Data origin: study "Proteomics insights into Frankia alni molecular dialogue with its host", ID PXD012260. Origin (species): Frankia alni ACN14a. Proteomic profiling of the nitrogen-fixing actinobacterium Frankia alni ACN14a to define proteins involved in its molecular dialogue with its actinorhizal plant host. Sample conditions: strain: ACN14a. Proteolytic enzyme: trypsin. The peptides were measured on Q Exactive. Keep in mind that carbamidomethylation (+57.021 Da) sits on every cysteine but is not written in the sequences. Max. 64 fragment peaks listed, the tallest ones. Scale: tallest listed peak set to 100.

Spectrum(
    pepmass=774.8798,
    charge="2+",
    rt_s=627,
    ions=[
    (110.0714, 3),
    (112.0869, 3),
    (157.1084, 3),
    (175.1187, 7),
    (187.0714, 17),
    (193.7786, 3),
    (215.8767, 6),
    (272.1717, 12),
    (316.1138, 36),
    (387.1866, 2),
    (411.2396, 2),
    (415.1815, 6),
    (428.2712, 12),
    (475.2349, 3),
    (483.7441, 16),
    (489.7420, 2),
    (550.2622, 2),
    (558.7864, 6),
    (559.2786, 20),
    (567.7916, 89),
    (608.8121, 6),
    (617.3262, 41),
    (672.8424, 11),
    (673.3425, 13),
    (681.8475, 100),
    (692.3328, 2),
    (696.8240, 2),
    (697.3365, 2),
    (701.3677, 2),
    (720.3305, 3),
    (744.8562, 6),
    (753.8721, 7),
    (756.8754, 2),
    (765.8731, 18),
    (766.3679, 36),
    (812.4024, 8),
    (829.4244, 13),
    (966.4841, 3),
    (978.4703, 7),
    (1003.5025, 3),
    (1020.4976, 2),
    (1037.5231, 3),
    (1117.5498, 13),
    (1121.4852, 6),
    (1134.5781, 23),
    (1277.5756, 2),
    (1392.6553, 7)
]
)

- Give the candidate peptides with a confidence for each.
  ADEVPAHGAGSERPR
P(correct): 99%

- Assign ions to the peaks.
  imm(H)	110.0714
imm(R-NH3)	112.0869
y1-H2O	157.1084
y1	175.1187
b2	187.0714
y2	272.1717
b3	316.1138
a4	387.1866
b4	415.1815
y3	428.2712
y9-NH3++	475.2349
y9++	483.7441
y11-H2O++	558.7864
y11-NH3++	559.2786
y11++	567.7916
y12-NH3++	608.8121
y12++	617.3262
y13-H2O++	672.8424
y13-H2O++ iso1	673.3425
y13++	681.8475
a7	692.3328
y6	701.3677
b7	720.3305
precursor-H2O++	765.8731
precursor-NH3++	766.3679
y8-NH3	812.4024
y8	829.4244
y9	966.4841
y10-NH3	1020.4976
y10	1037.5231
y11-NH3	1117.5498
b12	1121.4852
y11	1134.5781
b13	1277.5756

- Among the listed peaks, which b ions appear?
  b2, b3, b4, b7, b12 and b13.